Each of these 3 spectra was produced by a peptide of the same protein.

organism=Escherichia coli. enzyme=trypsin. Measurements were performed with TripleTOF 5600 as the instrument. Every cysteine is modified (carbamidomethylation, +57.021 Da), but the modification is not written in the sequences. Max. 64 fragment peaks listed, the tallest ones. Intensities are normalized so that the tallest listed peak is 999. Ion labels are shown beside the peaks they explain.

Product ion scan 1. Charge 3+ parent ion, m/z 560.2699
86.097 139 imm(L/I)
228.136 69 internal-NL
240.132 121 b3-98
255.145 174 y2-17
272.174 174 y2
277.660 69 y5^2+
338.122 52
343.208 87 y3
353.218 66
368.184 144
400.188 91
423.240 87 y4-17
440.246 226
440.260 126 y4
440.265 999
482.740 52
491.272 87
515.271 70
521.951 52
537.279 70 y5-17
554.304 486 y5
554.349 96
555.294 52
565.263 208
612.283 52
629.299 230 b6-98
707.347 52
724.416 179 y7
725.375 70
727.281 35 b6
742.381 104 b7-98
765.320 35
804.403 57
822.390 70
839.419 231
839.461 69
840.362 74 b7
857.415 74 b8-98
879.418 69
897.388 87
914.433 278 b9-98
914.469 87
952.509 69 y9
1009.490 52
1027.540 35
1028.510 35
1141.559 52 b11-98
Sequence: S[+79.9663]LGQFNLDGINPAPR
Probability correct: 0.99

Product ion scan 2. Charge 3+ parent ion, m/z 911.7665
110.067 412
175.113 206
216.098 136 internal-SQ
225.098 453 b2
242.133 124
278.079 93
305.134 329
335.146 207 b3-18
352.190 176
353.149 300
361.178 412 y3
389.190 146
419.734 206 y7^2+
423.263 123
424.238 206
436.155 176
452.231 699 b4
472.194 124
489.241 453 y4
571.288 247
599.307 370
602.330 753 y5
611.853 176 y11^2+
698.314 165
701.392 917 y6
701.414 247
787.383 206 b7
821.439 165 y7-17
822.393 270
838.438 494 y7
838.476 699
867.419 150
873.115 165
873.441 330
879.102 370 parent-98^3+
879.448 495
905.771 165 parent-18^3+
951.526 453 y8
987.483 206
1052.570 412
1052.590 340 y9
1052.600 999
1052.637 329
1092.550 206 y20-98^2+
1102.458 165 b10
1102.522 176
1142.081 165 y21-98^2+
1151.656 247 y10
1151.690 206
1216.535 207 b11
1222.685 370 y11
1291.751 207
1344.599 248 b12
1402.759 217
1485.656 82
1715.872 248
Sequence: HSQVFSTAEDNQS[+79.9663]AVTIHVLQGER
Probability correct: 0.90
Not ruled out: HSQVFS[+79.9663]TAEDNQSAVTIHVLQGER (0.05)
Same sequence; the site is what is uncertain.

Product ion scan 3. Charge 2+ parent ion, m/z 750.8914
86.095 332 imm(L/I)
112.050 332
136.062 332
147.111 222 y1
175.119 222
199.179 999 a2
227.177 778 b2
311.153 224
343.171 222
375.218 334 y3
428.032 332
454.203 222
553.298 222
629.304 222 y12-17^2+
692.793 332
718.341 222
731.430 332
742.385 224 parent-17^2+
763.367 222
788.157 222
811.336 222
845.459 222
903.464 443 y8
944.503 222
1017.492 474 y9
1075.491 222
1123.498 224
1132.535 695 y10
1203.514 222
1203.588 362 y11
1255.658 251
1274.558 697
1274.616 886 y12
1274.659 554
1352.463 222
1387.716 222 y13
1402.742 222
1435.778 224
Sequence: IIAADNGDAWVEVK
Probability correct: 0.99

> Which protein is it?
Chaperone protein DnaK (dnaK, P0A6Z0).

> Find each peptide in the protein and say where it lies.
IIAADNGDAWVEVK (93-106), HSQVFSTAEDNQSAVTIHVLQGER (422-445), SLGQFNLDGINPAPR (453-467).

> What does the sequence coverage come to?
The protein has 638 residues and they cover 53 of them (8%).